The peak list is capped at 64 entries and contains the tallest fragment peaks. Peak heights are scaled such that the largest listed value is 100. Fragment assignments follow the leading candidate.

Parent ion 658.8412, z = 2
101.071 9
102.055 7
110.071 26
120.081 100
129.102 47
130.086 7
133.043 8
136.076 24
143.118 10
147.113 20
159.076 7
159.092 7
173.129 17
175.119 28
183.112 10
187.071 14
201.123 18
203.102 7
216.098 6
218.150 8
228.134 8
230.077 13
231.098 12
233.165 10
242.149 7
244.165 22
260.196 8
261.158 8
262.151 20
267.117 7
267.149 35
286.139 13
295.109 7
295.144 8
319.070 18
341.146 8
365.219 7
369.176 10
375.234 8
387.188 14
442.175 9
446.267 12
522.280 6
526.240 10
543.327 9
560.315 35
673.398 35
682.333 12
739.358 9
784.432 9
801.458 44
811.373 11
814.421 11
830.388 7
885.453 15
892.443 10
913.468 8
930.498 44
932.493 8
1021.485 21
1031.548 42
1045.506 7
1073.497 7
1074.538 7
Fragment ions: 175.12 [y1 +R], 262.15 [y2 +S], 375.23 [y3 +I], 446.27 [y4 +A], 560.32 [y5 +N], 673.40 [y6 +L], 801.46 [y7 +Q], 930.50 [y8 +E], 1031.55 [y9 +T], 187.07 [b2 +AD], 286.14 [b3 +V], 387.19 [b4 +T], 784.43 [y7-NH3], 913.47 [y8-NH3], 369.18 [b4-H2O], 739.36 [b7-H2O], 159.08 [a2], 101.07 [immonium Q], 102.06 [immonium E]
Matches:
1. ADVTEQLNAISR 99%
Molecular formula: C54H93N17O21
Intensity explained: 36%
Bond coverage: 10 of 11
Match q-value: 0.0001
Precursor neutral mass: 1315.668 Da
Stretches of unproven order: A1-D2

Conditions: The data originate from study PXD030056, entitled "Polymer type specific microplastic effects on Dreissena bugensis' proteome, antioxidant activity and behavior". The sample comes from Dreissena rostriformis bugensis. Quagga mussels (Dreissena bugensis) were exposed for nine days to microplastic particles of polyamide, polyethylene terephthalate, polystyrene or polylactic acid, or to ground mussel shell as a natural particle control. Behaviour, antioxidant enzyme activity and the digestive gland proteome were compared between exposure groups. The digesting enzyme was trypsin. Tandem mass spectra were obtained on Q Exactive HF-X.